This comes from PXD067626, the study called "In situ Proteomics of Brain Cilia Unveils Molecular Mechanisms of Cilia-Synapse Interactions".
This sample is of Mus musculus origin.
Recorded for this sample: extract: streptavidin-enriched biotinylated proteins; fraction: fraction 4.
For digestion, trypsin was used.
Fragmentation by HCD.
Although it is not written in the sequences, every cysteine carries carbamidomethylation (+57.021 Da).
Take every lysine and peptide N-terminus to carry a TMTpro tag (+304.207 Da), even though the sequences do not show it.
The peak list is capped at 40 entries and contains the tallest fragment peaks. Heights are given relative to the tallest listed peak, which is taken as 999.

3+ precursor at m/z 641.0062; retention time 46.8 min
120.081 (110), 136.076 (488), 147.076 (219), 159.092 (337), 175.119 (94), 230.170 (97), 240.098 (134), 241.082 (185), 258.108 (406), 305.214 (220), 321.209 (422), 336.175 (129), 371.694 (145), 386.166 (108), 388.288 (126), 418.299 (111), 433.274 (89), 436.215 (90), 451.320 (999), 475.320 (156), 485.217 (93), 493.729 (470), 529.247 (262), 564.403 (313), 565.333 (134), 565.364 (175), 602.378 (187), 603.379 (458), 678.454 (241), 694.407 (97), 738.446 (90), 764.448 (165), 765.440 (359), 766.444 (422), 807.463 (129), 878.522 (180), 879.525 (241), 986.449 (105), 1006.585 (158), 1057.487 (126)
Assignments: 451.320 y1 +K | 564.403 y2 +L | 336.175 b3++ +HDN | 371.694 b4++ +A | 436.215 b5++ +E | 986.449 b6 +D | 493.729 b6++ | 1057.487 b7 +A | 529.247 b7++ | 485.217 b6-NH3++ | 159.092 imm. W | 305.214 tag ion
Assignment: HDNAEDAWNLK - 0.99
Chemical formula: C72[13C]14H131N19[15N]4O26
Precursor mass error: -1.0 ppm
Cleavages seen: 7 of 10
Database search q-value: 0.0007
Precursor neutral mass: 1919.997 Da